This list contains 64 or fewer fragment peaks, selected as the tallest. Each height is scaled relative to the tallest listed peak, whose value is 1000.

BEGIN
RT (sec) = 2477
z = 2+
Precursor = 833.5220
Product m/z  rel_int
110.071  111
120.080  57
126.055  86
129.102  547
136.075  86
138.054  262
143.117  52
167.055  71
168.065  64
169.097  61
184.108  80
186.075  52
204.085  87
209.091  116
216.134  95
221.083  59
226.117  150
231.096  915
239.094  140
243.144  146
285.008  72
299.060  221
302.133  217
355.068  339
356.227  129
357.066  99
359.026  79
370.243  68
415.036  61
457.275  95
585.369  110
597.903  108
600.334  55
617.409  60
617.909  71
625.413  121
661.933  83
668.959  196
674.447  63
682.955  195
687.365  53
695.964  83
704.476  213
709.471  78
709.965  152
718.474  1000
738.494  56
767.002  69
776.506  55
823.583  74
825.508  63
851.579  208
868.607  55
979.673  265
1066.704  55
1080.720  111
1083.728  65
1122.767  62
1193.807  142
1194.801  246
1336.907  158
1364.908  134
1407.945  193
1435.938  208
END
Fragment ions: 169.097 -> internal-AP, 216.134 -> internal-KS, 226.117 -> b2-NH3, 231.096 -> y2, 243.144 -> b2, 302.133 -> y3, 356.227 -> b3, 370.243 -> internal-KGLA, 597.903 -> b10^2, 600.334 -> y6, 617.409 -> b11-H2O^2, 617.909 -> b11-H2O^2 13C, 625.413 -> b5, 674.447 -> b12-NH3^2, 682.955 -> b12^2, 687.365 -> y7, 709.471 -> b13-H2O^2, 709.965 -> b13-NH3^2, 718.474 -> b13^2, 738.494 -> b6, 767.002 -> b14^2, 823.583 -> a7, 851.579 -> b7, 979.673 -> b8, 1066.704 -> b9, 1194.801 -> b10, 1336.907 -> a12, 1364.908 -> b12, 1407.945 -> a13, 1435.938 -> b13
Proposed sequence: NKILRILKSKGLAPD
Conf.: 0.99
Formula: C75H136N22O20 | Monoisotopic mass: 1665.0301 Da | Share of listed intensity explained: 57% | Bonds covered: 11 of 14 | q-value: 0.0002 | Protein: Small ribosomal subunit protein uS15 (RPS13, P62277) | Neutral mass: 1665.029 Da

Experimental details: organism=Homo sapiens. Measurement was carried out with no protease digestion. Tandem mass spectra were obtained on LTQ Orbitrap by means of HCD fragmentation.